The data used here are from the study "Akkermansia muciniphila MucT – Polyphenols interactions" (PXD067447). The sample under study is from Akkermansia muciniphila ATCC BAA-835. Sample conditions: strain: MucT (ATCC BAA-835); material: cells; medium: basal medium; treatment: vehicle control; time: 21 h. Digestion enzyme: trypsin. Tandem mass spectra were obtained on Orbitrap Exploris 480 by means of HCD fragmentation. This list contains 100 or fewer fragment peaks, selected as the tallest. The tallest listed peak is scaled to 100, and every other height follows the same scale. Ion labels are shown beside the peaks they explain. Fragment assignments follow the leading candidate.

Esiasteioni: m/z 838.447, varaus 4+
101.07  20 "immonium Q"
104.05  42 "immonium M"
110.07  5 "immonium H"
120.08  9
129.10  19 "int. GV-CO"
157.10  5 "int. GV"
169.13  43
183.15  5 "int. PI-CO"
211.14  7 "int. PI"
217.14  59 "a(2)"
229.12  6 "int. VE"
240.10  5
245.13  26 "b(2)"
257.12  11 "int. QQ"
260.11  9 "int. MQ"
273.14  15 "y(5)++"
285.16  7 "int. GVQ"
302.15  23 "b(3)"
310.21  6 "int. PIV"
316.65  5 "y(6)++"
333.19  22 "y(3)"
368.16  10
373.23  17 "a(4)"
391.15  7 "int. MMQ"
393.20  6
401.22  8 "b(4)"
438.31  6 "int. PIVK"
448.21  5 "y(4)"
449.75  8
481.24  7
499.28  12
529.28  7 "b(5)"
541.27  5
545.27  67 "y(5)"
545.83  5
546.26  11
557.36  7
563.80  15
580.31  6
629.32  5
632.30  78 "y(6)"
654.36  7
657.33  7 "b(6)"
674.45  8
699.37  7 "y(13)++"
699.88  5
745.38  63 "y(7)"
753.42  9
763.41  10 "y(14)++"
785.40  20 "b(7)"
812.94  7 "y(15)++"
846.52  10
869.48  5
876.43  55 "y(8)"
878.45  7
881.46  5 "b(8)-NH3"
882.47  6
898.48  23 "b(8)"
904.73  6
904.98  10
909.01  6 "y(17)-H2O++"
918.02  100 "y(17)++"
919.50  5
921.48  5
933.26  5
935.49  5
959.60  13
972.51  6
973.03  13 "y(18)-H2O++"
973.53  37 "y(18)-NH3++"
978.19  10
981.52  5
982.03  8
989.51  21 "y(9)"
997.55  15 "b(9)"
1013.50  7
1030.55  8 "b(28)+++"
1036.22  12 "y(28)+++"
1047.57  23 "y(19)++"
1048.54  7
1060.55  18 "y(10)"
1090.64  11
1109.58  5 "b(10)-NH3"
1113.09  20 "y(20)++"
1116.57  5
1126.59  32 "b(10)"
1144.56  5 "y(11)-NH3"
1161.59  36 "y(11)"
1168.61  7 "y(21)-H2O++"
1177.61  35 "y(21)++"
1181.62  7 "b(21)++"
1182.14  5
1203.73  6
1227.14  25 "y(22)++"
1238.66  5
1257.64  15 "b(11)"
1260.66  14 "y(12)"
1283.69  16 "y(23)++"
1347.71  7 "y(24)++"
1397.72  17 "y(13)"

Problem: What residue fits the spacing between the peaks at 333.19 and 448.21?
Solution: The difference is 115.02, which corresponds to aspartate (D), residue mass 115.03.

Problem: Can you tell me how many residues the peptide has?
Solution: Its length is 30 residues.

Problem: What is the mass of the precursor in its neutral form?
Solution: 3349.759 Da, from (m/z − 1.00728) × 4.

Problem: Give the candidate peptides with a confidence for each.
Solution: LMGVQQQLVEMMQPIVKHVTAIMLSPDASR - 0.99

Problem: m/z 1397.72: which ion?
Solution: m/z 1397.72 = y(13); the last 13 residues (HVTAIMLSPDASR), charge 1+.

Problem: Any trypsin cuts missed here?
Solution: 1 found, after K17.